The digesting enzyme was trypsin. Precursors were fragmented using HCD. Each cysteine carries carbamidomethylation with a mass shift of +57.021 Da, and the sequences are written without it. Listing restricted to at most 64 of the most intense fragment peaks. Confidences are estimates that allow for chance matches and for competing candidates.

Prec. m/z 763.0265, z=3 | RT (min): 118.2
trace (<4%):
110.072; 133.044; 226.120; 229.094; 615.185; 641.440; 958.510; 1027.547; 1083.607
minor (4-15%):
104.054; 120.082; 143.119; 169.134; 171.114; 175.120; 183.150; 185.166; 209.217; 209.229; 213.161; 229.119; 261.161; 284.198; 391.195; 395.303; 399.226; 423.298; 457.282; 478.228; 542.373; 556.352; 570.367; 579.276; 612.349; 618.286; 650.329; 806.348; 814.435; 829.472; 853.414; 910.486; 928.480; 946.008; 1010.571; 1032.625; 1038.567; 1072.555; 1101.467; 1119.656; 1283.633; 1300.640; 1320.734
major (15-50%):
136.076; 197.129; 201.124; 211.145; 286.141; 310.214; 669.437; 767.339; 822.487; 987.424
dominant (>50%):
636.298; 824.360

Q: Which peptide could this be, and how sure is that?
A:
#1 LPVIFVCENNNYGMGTSSER, probability 99%

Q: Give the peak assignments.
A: 824.360 [y8] | 636.298 [y6] | 136.076 [imm(Y)] | 310.214 [b3] | 987.424 [y9] | 767.339 [y7] | 669.437 [b6] | 197.129 [internal-PV] | 211.145 [b2] | 570.367 [b5] | 423.298 [b4] | 478.228 [y4] | 457.282 [internal-PVIF] | 556.352 [internal-PVIFV] | 579.276 [y5] | 169.134 [internal-PV-CO] | 175.120 [y1] | 185.166 [internal-VI-CO] | 183.150 [a2] | 213.161 [internal-VI] | 104.054 [imm(M)] | 395.303 [a4] | 1101.467 [y10] | 806.348 [y8-H2O] | 391.195 [y3] | 618.286 [y6-H2O] | 829.472 [b7] | 1300.640 [b11] | 542.373 [a5] | 120.082 [imm(F)] | 1072.555 [b9] | 261.161 [internal-IF] | 641.440 [a6] | 958.510 [b8] | 133.044 [imm(C(cam))] | 229.094 [internal-NN]

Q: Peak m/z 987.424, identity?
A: m/z 987.424 is y9: the last 9 residues (YGMGTSSER), charge 1+.

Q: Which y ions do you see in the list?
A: y1, y3, y4, y5, y6, y7, y8, y9 and y10.

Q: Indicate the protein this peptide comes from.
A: Pyruvate dehydrogenase E1 component subunit alpha (Pdha1, Q7KVX1), residues 264 to 283 (other genes whose proteins hold it: 1).